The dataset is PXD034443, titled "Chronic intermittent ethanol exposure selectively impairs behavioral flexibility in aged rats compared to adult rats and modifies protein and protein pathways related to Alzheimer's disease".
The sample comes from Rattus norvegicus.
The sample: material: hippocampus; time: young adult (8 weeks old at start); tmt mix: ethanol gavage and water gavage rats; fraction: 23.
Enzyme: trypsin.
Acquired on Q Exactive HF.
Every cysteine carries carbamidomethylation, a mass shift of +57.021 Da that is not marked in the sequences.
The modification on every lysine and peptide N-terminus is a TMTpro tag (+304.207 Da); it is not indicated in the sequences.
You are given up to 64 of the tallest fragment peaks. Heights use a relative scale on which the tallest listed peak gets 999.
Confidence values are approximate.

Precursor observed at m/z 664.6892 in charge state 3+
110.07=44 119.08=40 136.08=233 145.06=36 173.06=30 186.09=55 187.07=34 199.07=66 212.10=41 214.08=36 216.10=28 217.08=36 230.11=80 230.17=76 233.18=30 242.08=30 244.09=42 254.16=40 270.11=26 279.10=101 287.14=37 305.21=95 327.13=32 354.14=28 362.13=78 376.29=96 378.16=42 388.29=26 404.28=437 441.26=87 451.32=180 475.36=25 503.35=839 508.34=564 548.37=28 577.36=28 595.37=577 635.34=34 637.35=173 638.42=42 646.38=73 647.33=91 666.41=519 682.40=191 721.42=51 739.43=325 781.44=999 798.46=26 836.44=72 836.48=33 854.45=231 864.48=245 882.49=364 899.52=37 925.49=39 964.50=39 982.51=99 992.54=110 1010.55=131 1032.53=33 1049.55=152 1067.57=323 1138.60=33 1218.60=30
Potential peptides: {"VVYDTQGADGSSGK": "99%"}
Modifications: only the fixed ones | Error: +0.0 ppm | Share of listed intensity explained: 87% | Cleavages seen: 13 of 13 | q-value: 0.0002 | Protein match: Ras-related protein Rab-27B (Rab27b, Q99P74)
Explained peaks: {"451.32": "y1", "508.34": "y2", "595.37": "y3", "682.40": "y4", "739.43": "y5", "854.45": "y6", "925.49": "y7", "982.51": "y8", "404.28": "b1", "503.35": "b2", "666.41": "b3", "781.44": "b4", "882.49": "b5", "1010.55": "b6", "1067.57": "b7", "1138.60": "b8", "577.36": "y3-H2O", "721.42": "y5-H2O", "836.44": "y6-H2O", "964.50": "y8-H2O", "864.48": "b5-H2O", "992.54": "b6-H2O", "1049.55": "b7-H2O", "376.29": "a1", "475.36": "a2", "638.42": "a3", "145.06": "internal GS", "173.06": "internal DG", "186.09": "internal QG", "187.07": "internal AD", "199.07": "internal DT-H2O", "212.10": "internal TQ-H2O", "217.08": "internal DT", "230.11": "internal TQ", "244.09": "internal GAD", "279.10": "internal YD", "287.14": "internal TQG", "378.16": "internal VYD", "136.08": "immonium Y", "305.21": "intact tag"}